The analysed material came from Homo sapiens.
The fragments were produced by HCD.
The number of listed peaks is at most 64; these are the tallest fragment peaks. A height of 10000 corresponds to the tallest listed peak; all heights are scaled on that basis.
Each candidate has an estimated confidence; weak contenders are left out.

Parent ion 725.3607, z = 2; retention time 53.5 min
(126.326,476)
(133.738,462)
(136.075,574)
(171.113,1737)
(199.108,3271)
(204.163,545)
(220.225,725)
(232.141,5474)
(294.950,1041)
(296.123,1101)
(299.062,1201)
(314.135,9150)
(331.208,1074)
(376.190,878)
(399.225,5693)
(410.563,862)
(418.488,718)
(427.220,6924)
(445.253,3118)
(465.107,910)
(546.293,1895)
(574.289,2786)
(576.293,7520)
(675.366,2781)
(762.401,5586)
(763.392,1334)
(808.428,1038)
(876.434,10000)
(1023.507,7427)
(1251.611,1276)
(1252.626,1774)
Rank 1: PTDLFNSVMNVGR 0.99
Modified residues: none | Molecular formula: C62H100N18O20S | Monoisotopic mass: 1448.7082 Da | Mass error: -0.9 ppm | Precursor neutral mass: 1448.707 Da | Residues the ladder does not order: P1-T2, G12-R13
What each peak is: 171.113 a2+; 199.108 b2+; 232.141 y2+; 296.123 b3-H2O+; 314.135 b3+; 331.208 y3+; 376.190 int DLF; 399.225 a4+; 427.220 b4+; 445.253 y4+; 546.293 a5+; 574.289 b5+; 576.293 y5+; 675.366 y6+; 762.401 y7+; 876.434 y8+; 1023.507 y9+; 1251.611 y11+